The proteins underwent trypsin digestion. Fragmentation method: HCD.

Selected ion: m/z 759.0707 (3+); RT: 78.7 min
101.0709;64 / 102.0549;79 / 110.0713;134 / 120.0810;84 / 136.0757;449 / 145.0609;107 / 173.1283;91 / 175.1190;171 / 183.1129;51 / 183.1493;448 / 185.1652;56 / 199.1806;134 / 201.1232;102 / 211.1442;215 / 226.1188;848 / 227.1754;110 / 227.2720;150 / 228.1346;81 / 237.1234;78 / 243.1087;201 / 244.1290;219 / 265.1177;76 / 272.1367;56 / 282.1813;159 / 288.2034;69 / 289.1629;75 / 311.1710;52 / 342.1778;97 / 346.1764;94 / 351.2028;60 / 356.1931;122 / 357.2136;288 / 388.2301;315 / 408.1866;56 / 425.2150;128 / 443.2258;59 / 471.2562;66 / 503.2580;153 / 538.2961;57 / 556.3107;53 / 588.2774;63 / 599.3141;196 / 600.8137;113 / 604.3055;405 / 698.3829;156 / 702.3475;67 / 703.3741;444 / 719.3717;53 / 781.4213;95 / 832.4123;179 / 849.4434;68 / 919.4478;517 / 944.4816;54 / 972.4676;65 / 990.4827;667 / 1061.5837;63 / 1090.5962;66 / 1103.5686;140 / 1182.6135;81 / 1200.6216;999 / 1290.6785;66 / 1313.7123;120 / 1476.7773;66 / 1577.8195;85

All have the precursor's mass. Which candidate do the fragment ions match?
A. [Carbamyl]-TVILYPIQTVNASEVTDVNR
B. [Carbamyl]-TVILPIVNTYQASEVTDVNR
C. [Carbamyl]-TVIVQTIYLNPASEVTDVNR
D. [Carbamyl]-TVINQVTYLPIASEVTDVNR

D
For the b and y ions, the match counts are 12 for A, 12 for B, 12 for C and 21 for D.

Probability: 90%
Ions assigned: 175.1190 -> y1 | 289.1629 -> y2 | 388.2301 -> y3 | 503.2580 -> y4 | 604.3055 -> y5 | 703.3741 -> y6 | 832.4123 -> y7 | 919.4478 -> y8 | 990.4827 -> y9 | 1103.5686 -> y10 | 1200.6216 -> y11 | 600.8137 -> y11++ | 1313.7123 -> y12 | 1476.7773 -> y13 | 1577.8195 -> y14 | 145.0609 -> b1 | 244.1290 -> b2 | 357.2136 -> b3 | 471.2562 -> b4 | 599.3141 -> b5 | 698.3829 -> b6 | 272.1367 -> y2-NH3 | 972.4676 -> y9-H2O | 1182.6135 -> y11-H2O | 226.1188 -> b2-H2O | 781.4213 -> b7-H2O | 944.4816 -> b8-H2O | 173.1283 -> internal VT-CO | 183.1129 -> internal VT-H2O | 183.1493 -> internal LP-CO | 201.1232 -> internal VT | 211.1442 -> internal LP | 228.1346 -> internal IN | 237.1234 -> internal TY-CO | 243.1087 -> internal NQ | 265.1177 -> internal TY | 282.1813 -> internal PIA | 342.1778 -> internal NQV | 356.1931 -> internal INQ | 443.2258 -> internal NQVT | 101.0709 -> imm Q | 102.0549 -> imm E | 136.0757 -> imm Y